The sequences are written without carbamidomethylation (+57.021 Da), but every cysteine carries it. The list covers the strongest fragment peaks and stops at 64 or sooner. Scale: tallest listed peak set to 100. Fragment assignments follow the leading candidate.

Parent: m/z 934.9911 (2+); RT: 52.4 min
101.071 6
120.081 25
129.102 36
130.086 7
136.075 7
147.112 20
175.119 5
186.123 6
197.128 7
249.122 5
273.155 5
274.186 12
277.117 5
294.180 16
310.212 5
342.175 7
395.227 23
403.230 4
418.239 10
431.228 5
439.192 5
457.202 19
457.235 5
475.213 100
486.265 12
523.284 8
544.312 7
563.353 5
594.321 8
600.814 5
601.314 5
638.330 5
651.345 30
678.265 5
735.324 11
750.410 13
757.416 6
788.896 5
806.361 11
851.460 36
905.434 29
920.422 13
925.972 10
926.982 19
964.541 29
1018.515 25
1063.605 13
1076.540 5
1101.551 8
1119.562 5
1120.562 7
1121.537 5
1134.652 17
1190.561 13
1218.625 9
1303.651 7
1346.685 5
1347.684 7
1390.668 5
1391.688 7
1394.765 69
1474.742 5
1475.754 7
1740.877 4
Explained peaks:
- 147.11: y1
- 294.18: y2
- 395.23: y3
- 523.28: y4
- 594.32: y5
- 651.35: y6
- 750.41: y7
- 851.46: y8
- 964.54: y9
- 1063.61: y10
- 1134.65: y11
- 1394.77: y13
- 1740.88: y17
- 186.12: b2
- 273.16: b3
- 475.21: b5
- 735.32: b7
- 806.36: b8
- 905.43: b9
- 1018.52: b10
- 1119.56: b11
- 1218.63: b12
- 638.33: b13 2+
- 1346.69: b14
- 1474.74: b15
- 129.10: y1-H2O
- 130.09: y1-NH3
- 342.18: b4-H2O
- 457.20: b5-H2O
- 1101.55: b11-H2O
- 600.81: b12-H2O 2+
- 925.97: prec-H2O 2+
- 249.12: int. TF
- 431.23: int. PYAV
- 544.31: int. PYAVI
- 101.07: Q immonium
- 120.08: F immonium
- 136.08: Y immonium
- 601.31: b12-H2O 2+ iso1
- 1347.68: b14 iso1
- 1475.75: b15 iso1
Proposed sequence: KGSSDPYAVITVGAQTFK [99%]
Mods: none | Calculated monoisotopic mass: 1867.9680 Da | Precursor mass error: -0.2 ppm | Bonds covered: 15 of 17 | Observed mass: 1867.968 Da | Order not shown by the fragments: S4-D5, P6-Y7

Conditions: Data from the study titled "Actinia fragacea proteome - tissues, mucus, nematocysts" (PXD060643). Sample origin: Actinia fragacea. Recorded for this sample: material: nematocysts; extract: SDT buffer protein extract, trypsin digest. Proteolytic enzyme: trypsin. Which instrument? Q Exactive HF.